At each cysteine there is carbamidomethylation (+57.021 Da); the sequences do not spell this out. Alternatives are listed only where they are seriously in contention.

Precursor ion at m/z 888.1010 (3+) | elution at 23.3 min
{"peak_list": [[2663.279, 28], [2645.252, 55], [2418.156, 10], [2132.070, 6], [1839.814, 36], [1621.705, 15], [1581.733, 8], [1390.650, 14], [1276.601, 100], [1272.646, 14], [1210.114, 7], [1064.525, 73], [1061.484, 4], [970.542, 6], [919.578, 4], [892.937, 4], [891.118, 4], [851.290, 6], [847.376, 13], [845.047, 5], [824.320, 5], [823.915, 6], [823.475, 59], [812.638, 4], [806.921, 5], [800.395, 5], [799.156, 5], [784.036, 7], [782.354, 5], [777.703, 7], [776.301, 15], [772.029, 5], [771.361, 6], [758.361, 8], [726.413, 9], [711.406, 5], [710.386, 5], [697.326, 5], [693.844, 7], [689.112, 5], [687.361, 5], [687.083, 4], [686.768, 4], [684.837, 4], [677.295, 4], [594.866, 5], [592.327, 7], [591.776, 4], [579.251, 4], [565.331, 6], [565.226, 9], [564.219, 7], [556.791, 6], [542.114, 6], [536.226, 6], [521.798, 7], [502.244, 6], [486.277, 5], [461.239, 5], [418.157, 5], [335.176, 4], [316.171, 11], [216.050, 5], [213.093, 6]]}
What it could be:
- LMAPSPIIFACANPDPEITYQDAK 90%
Formula: C119H184N28O37S2
Calculated monoisotopic mass: 2661.2819 Da
Matched intensity: 49%
Bonds covered: 10 of 23
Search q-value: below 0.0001
Protein match: Malate dehydrogenase (Oxaloacetate-decarboxylating) (NADP(+)) (Amuc_2106, B2UPN7)
Species: Akkermansia muciniphila
Precursor neutral mass: 2661.281 Da
Ions assigned: 1276.601 (y11); 1064.525 (y9); 823.475 (b8); 1839.814 (y16); 1621.705 (y14); 1390.650 (y12); 1272.646 (b12); 316.171 (b3); 2418.156 (y22); 1581.733 (b15-NH3); 970.542 (b9); 461.239 (y4); 710.386 (b7)

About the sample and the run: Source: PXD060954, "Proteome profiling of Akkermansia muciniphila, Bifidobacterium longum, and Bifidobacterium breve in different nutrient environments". The origin of the sample is Akkermansia muciniphila ATCC BAA-835. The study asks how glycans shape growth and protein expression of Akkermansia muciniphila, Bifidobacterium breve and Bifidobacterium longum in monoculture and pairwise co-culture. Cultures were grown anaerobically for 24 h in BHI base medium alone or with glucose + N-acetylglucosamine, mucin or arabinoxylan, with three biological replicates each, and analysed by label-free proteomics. Experimental condition: strain: ATCC BAA-835; treatment: monoculture; medium: BHI base medium; material: cell pellet; time: 24 h. Peptides were generated by digestion with trypsin. Measurements were performed with timsTOF Pro as the instrument.